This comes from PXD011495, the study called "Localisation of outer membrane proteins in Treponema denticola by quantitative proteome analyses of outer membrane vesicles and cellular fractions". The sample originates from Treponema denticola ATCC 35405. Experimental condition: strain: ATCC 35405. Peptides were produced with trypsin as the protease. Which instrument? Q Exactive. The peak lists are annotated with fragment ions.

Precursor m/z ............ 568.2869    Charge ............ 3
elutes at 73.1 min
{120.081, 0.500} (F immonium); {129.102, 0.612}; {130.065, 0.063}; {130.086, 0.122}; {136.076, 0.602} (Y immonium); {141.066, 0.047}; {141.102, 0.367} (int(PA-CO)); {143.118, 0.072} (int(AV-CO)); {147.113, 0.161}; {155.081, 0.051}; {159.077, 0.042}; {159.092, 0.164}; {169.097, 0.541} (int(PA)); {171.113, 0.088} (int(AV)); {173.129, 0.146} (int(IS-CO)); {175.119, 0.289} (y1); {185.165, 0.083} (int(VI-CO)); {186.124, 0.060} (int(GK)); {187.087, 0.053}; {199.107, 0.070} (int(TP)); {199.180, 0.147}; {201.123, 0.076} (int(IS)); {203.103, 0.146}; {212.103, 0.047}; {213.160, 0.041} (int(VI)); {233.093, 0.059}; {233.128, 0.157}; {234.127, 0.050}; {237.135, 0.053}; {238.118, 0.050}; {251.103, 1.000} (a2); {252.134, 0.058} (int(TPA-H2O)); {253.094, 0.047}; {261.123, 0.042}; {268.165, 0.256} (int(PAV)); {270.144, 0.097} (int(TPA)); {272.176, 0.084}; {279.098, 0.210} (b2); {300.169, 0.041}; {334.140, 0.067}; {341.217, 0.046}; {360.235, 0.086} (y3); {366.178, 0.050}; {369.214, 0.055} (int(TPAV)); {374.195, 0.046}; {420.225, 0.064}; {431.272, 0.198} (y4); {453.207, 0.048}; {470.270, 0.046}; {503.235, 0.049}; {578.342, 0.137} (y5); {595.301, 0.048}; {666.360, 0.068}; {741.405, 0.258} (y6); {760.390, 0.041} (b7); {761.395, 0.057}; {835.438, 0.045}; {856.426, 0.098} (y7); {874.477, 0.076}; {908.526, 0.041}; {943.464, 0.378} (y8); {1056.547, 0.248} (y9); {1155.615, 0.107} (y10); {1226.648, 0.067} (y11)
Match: DYTPAVISDYFAGKR
Posterior probability: 99%
Mods: none | Mass error: +1.5 ppm | Cleavages seen: 11 of 14 | From protein: Uncharacterized protein (TDE_2708, Q73J68)